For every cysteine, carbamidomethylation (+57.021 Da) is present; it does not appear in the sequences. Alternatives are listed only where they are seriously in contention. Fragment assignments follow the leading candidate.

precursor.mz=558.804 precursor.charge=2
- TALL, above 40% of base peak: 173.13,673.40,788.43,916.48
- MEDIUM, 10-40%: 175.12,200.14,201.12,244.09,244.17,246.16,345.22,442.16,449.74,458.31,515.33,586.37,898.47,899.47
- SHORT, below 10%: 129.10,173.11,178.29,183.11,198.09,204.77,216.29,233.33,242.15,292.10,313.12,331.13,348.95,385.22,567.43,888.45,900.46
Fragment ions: y1 = 175.12; y2 = 246.16; y3 = 345.22; y4 = 458.31; y5 = 586.37; y6 = 673.40; y7 = 788.43; y8 = 916.48; b2 = 201.12; y8-H2O = 898.47; y8-H2O²⁺ = 449.74; b2-H2O = 183.11; a2 = 173.13; int LQ = 242.15; int QD = 244.09; int QDS = 331.13
Top hit: SLQDSQLVAR
Certainty: near certain
Elemental formula: C46H81N15O17; Theoretical neutral mass: 1115.5935 Da; Share of listed intensity explained: 72%; Cleavages seen: 8 of 9; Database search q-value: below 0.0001; Protein match: Sphingosine-1-phosphate phosphatase 2 (SGPP2, Q8IWX5); Organism: Homo sapiens; Residues whose order the peaks leave open: S1-L2

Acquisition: The sample derives from Homo sapiens. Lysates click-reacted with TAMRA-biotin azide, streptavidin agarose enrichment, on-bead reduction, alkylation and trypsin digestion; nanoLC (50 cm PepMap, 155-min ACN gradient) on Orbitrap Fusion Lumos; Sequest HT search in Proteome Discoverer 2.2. Protease: trypsin. Which instrument and fragmentation? Orbitrap Fusion Lumos and HCD.